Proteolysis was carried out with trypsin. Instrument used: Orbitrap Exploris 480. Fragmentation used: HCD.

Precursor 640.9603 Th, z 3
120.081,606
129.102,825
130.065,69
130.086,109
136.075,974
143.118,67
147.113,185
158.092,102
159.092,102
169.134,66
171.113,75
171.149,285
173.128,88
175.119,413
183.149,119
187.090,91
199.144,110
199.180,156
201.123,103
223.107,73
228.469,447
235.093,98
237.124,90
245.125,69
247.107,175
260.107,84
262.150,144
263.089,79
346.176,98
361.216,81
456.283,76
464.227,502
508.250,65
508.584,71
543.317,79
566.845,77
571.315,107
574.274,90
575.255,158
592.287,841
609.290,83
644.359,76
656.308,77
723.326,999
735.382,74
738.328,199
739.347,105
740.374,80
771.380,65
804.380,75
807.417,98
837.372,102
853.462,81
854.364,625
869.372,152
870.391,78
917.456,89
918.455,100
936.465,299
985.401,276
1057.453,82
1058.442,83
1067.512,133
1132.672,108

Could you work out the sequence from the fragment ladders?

The 3+ precursor at m/z 640.9603 corresponds to a neutral mass of 1919.859 Da.

With water plus a proton (19.018) as the starting point, the y ladder from the C-terminus reads:
y1 175.119: +156.101 = R
y2 262.150: +87.031 = S
y3 361.216: +99.066 = V
y4 464.227: +103.011 = C
y5 592.287: +128.060 = Q
y6 723.326: +131.039 = M
y7 854.364: +131.038 = M
y8 985.401: +131.037 = M
How far from the last y ion to MH+? 935.47 = a gap of unknown composition

For the b series, read from the N-terminus and start from a proton (1.007):
b2 199.144: +198.137 = tentatively V + V
b4 456.283: +257.139 = a gap that could be E + K, or R + T
b6 644.359: +188.076 = a gap that could be G + M, or S + T
b7 807.417: +163.058 = Y
b8 936.465: +129.048 = E
b9 1067.512: +131.047 = M

Putting the steps together: [198.137][257.139][188.076]YEMMMQCVSR. This is not a full sequence.

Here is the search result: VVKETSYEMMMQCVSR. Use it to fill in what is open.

198.137 Da is VV, whose residues add up to 198.137.
257.139 Da is KE, whose residues add up to 257.138.
188.076 Da is TS, whose residues add up to 188.080.
Peptide mass: 1919.861 Da (calculated).

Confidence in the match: 99%
Peak identities: {"175.12": "y1", "262.15": "y2", "361.22": "y3", "464.23": "y4", "592.29": "y5", "723.33": "y6", "854.36": "y7", "985.40": "y8", "199.14": "b2", "456.28": "b4", "644.36": "b6", "807.42": "b7", "936.47": "b8", "1067.51": "b9", "158.09": "y1-NH3", "245.13": "y2-NH3", "574.27": "y5-H2O", "575.26": "y5-NH3", "918.46": "b8-H2O", "171.15": "a2", "235.09": "internal-MM-CO", "260.11": "internal-MQ", "263.09": "internal-MM", "136.08": "imm Y"}